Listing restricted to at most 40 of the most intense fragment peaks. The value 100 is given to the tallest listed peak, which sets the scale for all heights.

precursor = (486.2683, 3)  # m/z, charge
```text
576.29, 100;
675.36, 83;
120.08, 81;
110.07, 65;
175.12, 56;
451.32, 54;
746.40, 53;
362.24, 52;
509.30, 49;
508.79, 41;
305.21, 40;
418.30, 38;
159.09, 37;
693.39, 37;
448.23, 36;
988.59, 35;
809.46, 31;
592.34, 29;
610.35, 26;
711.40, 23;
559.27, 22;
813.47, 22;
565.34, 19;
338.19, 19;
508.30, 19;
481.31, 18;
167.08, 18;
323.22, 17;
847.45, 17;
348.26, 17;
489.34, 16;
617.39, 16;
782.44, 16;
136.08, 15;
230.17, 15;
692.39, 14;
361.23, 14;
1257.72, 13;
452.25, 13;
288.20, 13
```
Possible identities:
1) (tmtpro)-GFTTAVQC(cam)LR, probability 0.99
PTMs: a TMTpro tag on the N-terminus and carbamidomethylation on C8 | Molecular formula: C57[13C]7H106N16[15N]2O18S | Calculated mass: 1455.7829 Da | Precursor mass error: +0.1 ppm | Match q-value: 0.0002 | Protein's organism: Rattus norvegicus | Order not fixed by the main ion series: none
Interpreted peaks: 120.08 = imm F, 175.12 = y1, 288.20 = y2, 305.21 = tag ion, 362.24 = b1, 448.23 = y3, 481.31 = a2, 509.30 = b2, 559.27 = y4-17, 576.29 = y4, 592.34 = b3-18, 610.35 = b3, 675.36 = y5, 693.39 = b4-18, 711.40 = b4, 746.40 = y6, 782.44 = b5, 847.45 = y7

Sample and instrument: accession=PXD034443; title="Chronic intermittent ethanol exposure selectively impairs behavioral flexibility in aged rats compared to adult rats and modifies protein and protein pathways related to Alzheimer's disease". The specimen is from Rattus norvegicus. Sample details: material: hippocampus; time: aged (70 weeks old at start); tmt mix: ethanol gavage and water gavage rats; fraction: 10. Digestion was done with trypsin. What were the spectra measured on? Q Exactive HF.